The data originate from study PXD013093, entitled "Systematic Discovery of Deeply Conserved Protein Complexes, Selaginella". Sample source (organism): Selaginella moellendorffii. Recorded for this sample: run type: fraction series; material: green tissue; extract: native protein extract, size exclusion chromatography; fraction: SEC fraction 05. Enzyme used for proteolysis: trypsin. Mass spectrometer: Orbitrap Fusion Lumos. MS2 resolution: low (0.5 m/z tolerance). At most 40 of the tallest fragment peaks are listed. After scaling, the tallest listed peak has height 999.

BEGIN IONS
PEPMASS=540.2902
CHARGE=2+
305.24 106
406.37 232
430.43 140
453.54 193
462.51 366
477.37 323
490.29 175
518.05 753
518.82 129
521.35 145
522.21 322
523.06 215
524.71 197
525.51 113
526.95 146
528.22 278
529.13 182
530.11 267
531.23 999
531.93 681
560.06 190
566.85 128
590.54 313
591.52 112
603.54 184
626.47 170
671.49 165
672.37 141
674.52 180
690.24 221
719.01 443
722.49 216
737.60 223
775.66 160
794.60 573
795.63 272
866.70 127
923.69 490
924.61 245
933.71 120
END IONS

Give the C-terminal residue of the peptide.
K, lysine.

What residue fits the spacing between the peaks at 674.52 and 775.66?
The residue matching the gap of 101.14 is threonine (T), residue mass 101.05.

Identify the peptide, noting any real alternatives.
#1 GVEGFIATGTK: almost certain

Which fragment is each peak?
* 531.23 = precursor-H2O^2
* 794.60 = y8
* 923.69 = y9
* 462.51 = y9^2
* 477.37 = y5
* 590.54 = y6
* 795.63 = y8 13C
* 924.61 = y9 13C
* 406.37 = y4
* 737.60 = y7
* 603.54 = b6
* 674.52 = b7
* 490.29 = b5
* 775.66 = b8
* 933.71 = b10
* 591.52 = y6 13C
* 305.24 = y3

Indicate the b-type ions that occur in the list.
b5, b6, b7, b8 and b10.

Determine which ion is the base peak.
At m/z 531.23 the ion is precursor-H2O^2, which denotes the whole peptide after loss of water.

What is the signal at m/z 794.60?
The ion y8 accounts for m/z 794.60: the last 8 residues (GFIATGTK), charge 1+.